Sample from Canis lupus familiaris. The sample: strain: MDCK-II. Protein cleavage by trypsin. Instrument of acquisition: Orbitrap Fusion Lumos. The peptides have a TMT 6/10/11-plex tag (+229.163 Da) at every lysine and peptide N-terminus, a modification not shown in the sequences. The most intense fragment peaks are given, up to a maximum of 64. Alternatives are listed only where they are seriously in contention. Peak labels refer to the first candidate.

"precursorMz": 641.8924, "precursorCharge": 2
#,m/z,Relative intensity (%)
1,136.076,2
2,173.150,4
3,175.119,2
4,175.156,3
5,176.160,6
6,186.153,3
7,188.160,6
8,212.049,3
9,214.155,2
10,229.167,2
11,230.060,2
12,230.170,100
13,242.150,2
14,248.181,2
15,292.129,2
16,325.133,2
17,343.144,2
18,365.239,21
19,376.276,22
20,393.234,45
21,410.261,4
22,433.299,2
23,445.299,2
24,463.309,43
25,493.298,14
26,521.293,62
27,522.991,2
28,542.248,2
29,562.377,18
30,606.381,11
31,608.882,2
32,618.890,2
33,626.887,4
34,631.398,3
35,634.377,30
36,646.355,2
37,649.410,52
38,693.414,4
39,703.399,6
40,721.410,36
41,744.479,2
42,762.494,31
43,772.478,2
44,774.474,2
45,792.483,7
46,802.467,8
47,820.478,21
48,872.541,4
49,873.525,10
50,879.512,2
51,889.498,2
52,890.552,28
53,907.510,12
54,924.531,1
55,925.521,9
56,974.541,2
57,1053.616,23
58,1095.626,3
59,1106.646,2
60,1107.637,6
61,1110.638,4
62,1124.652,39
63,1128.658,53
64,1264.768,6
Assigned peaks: imm. Y at 136.076, int. QL-CO at 214.155, cleaved tag at 230.170, int. QL at 242.150, a1 at 365.239, y1 at 376.276, b1 at 393.234, y2-H2O at 445.299, y2 at 463.309, a2 at 493.298, b2 at 521.293, y3 at 562.377, a3 at 606.381, y4-H2O at 631.398, b3 at 634.377, y4 at 649.410, a4 at 693.414, b4-H2O at 703.399, b4 at 721.410, y5-H2O at 744.479, y5 at 762.494, a5 at 792.483, b5-H2O at 802.467, b5 at 820.478, y6-H2O at 872.541, y6-NH3 at 873.525, a6 at 879.512, b6-H2O at 889.498, y6 at 890.552, b6 at 907.510
Leading candidate: YQLSVSK, 99%
Mods: only the fixed ones
Formula: C53[13C]8H101N11[15N]2O16
Monoisotopic mass: 1281.7698 Da
Precursor error: +0.3 ppm
Matched intensity: 74%
Cleavages seen: 6 of 6
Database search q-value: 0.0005
Measured neutral mass: 1281.770 Da
Order not shown by the fragments: none